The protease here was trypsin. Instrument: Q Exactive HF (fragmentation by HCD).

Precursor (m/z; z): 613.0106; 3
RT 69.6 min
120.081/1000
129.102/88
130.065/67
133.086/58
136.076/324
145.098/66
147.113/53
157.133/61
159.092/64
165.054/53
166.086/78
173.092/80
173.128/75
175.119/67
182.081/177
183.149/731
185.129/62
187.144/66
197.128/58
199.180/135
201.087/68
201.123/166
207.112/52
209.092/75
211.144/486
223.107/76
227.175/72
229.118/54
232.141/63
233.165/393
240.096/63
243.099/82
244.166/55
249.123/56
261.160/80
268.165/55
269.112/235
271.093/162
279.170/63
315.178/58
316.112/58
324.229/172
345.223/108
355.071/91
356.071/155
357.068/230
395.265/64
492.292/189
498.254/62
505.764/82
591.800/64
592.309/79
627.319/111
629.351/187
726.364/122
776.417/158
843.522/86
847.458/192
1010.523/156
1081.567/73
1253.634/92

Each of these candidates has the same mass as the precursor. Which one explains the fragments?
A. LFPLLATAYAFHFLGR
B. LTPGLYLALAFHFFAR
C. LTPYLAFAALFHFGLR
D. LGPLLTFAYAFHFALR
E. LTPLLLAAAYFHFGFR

Candidate A, LFPLLATAYAFHFLGR. Count of matched b and y ions: 15 for A, 1 for B, 6 for C, 2 for D and 1 for E.

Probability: 99%
Peak labels:
ion	m/z
immonium F	120.081
internal-PL-28	183.149
internal-PL	211.144
a2	233.165
immonium Y	136.076
y7	847.458
y4	492.292
y5	629.351
internal-PLL	324.229
y6	776.417
y8	1010.523
internal-LL-28	199.180
y11^2	627.319
y3	345.223
y11	1253.634
y8^2	505.764
b2	261.160
internal-AT	173.092
y9	1081.567
internal-LL	227.175
y1	175.119
internal-AT-28	145.098
y10^2	591.800
internal-PLLA	395.265
y2	232.141
internal-LA	185.129
internal-LA-28	157.133
y5^2	315.178